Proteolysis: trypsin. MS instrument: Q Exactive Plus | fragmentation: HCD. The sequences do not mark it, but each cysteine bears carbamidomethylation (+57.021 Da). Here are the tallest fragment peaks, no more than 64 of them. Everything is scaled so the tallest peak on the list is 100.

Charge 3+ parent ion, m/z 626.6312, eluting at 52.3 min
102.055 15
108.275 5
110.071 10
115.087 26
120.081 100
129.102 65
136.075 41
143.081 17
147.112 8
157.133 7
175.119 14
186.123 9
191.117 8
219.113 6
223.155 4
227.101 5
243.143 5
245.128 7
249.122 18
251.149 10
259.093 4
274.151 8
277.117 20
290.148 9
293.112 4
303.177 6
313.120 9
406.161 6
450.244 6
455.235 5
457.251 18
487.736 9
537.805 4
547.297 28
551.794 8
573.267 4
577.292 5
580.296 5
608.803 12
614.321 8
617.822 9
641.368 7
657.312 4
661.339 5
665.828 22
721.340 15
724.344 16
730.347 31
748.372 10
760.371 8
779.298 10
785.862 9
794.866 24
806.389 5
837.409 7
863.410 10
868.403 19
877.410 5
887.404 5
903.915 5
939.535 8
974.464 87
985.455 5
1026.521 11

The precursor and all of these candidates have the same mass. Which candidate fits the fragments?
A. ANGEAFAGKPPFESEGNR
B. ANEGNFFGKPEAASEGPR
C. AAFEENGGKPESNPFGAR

Option C: AAFEENGGKPESNPFGAR. Ion matches (b and y): 2 for A, 2 for B and 19 for C.

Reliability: confident, 99%
Marked peaks:
immonium E	102.055
a2	115.087
immonium F	120.081
b2	143.081
y1	175.119
int(GK)	186.123
int(AF-CO)	191.117
int(AF)	219.113
int(PE)	227.101
int(GGK)	243.143
int(PF)	245.128
int(FE-CO)	249.122
int(EE)	259.093
y5++	274.151
int(FE)	277.117
b3	290.148
y3	303.177
int(FEE)	406.161
y4	450.244
y9++	487.736
y5	547.297
y11++	580.296
y12++	608.803
y13-NH3++	657.312
y6	661.339
y13++	665.828
y14-H2O++	721.340
y14++	730.347
y7	748.372
y15-H2O++	785.862
y15++	794.866
y16++	868.403
y8	877.410
y17++	903.915
y9	974.464